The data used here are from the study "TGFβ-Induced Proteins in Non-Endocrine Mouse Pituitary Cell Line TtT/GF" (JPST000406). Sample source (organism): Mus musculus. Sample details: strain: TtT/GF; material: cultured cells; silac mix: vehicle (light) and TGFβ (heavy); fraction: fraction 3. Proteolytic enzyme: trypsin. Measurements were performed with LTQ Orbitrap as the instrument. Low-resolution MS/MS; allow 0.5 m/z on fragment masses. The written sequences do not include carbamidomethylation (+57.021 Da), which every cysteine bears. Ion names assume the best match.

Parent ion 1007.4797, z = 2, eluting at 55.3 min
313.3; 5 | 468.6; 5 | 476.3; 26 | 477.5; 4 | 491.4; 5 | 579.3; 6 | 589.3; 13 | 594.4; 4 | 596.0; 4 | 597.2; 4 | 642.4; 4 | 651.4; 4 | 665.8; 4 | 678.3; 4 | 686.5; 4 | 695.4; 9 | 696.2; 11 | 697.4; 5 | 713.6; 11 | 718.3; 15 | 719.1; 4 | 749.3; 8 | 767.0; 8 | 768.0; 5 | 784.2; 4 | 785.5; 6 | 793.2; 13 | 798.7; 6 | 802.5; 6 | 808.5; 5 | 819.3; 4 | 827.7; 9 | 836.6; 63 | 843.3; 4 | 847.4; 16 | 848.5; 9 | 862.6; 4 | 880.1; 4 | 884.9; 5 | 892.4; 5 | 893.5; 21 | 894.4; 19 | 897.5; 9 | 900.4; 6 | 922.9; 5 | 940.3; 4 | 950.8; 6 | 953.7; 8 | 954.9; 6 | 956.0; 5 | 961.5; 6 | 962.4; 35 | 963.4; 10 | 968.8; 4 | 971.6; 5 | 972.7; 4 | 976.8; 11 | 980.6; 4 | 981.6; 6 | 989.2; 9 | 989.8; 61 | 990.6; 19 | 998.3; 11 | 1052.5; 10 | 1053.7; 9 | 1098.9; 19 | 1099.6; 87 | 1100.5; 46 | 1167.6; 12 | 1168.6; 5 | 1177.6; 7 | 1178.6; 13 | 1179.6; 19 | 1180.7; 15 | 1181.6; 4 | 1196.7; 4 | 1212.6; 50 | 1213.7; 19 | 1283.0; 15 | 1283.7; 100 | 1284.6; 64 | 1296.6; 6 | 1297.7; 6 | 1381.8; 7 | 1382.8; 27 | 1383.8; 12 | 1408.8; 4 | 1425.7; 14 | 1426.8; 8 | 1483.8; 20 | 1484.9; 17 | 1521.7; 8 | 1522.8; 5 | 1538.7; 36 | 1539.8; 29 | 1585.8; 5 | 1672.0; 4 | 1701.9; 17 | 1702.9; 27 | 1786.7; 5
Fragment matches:
y(2) 313.3
y(3) 476.3
y(3) isotope 477.5
y(4) 589.3
y(10)^2 642.4
b(13)^2 or b(7)-H2O 713.6
y(5) 718.3
y(5) isotope 719.1
b(8)-NH3 785.5
y(13)^2 793.2
b(8) 802.5
y(14)-H2O^2 827.7
y(14)^2 836.6
y(6) 847.4
y(6) isotope 848.5
b(9)-H2O 897.5
y(7) 962.4
y(7) isotope 963.4
b(10) 1052.5
y(8) 1099.6
y(8) isotope 1100.5
b(11) 1167.6
b(11) isotope 1168.6
y(9) 1212.6
y(9) isotope 1213.7
y(10) 1283.7
y(10) isotope 1284.6
b(12) 1296.6
y(11) 1382.8
y(11) isotope 1383.8
b(13)-NH3 1408.8
b(13) 1425.7
b(13) isotope 1426.8
y(12) 1483.8
y(12) isotope 1484.9
b(14)-NH3 1521.7
b(14)-NH3 isotope 1522.8
b(14) 1538.7
b(14) isotope 1539.8
y(14) 1672.0
b(15) 1701.9
Proposed sequence: NLDSTTVAIHDEEIYCK(+6)
Certainty: firm
PTMs: a heavy SILAC label on K17; Error: -0.4 ppm; Explained intensity: 63%; Bond coverage: 13 of 16; Residues whose order the peaks leave open: N1-D3, C16-K17